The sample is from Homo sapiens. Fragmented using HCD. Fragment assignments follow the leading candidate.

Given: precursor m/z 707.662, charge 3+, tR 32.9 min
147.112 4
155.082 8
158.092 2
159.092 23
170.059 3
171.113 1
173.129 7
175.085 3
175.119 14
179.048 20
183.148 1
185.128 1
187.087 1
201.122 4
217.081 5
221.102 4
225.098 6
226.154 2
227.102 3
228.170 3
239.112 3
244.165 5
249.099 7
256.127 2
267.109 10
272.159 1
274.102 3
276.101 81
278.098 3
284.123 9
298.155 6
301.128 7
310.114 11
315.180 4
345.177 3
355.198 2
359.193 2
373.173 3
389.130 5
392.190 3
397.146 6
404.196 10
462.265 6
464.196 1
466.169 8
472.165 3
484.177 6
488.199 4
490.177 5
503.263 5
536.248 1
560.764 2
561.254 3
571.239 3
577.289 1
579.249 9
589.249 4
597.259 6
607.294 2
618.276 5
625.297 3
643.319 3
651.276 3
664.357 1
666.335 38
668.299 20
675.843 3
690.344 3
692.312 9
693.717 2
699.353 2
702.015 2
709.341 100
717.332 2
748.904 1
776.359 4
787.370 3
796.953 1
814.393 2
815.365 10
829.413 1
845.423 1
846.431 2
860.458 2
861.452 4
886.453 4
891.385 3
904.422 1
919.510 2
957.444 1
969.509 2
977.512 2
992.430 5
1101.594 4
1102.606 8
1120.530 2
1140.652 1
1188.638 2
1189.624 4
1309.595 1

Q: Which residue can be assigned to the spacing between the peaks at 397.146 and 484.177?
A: The spacing of 87.031 matches serine (S), whose residue mass is 87.032.

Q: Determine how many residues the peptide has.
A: 18 residues.

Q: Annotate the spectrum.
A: 159.092 imm(W); 179.048 y1; 272.159 internal SLA; 274.102 internal DAS; 276.101 y2; 310.114 b2; 345.177 internal KTD; 359.193 internal SSLA; 373.173 internal ASDV; 389.130 internal DASD; 397.146 b3; 404.196 y3; 466.169 b4-H2O; 484.177 b4; 503.263 y4; 560.764 y10^2; 579.249 b5-H2O; 597.259 b5; 668.299 b6; 776.359 y7; 787.370 a7; 815.365 b7; 891.385 y8; 992.430 y9; 1120.530 y10

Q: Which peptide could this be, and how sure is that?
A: {"[Carbamyl]-EHSSLAFWKTDASDVKPC[Carbamidomethyl]": 0.99}
Probably mixed in: GPEVQLVAHSPWLKDSLSR (3+, m/z 707.05): 155.082 b2; 175.119 y1; 284.123 b3; 462.265 y4; 577.289 y5; 1188.638 y10